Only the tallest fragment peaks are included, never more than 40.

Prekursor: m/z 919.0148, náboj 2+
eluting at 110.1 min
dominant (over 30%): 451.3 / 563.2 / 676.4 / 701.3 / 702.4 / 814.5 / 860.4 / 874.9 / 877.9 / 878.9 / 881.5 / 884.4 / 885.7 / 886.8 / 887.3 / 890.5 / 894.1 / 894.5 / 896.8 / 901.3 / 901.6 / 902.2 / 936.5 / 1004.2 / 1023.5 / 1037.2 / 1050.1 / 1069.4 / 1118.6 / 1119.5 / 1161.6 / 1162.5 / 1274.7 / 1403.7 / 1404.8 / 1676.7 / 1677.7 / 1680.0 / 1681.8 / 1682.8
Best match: [TMTpro]-EEIFLSIPC[Carbamidomethyl]VLGR (0.99)
Modified residues: a TMTpro tag on the N-terminus and carbamidomethylation on C9; Elemental formula: C77[13C]7H138N18[15N]2O23S; Theoretical neutral mass: 1836.0140 Da; Share of listed intensity explained: 42%; Backbone bonds with an ion: 6 of 12; From protein: L-lactate dehydrogenase (LDHC, F6R1L3); Measured neutral mass: 1836.015 Da; Order not shown by the fragments: F4-L5, P8-R13
Annotated peaks: 451.3 y8++, 563.2 b2, 676.4 b3, 701.3 y6, 702.4 y6 M+1, 814.5 y7, 901.6 y8, 936.5 b5, 1023.5 b6, 1118.6 b7-H2O, 1119.5 b7-H2O M+1, 1161.6 y10, 1162.5 y10 M+1, 1274.7 y11, 1403.7 y12, 1404.8 y12 M+1

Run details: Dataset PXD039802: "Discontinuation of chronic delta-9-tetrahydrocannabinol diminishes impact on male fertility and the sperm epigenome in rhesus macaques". Sample source (organism): Macaca mulatta. Recorded for this sample: run type: fraction series; material: seminal fluid; mixed conditions: pre-THC, moderate THC, heavy THC and post-discontinuation samples plus pooled reference. Digestion of the proteins employed trypsin. The peptides were measured on Orbitrap Fusion. Expect fragment mass errors of up to 0.5 m/z.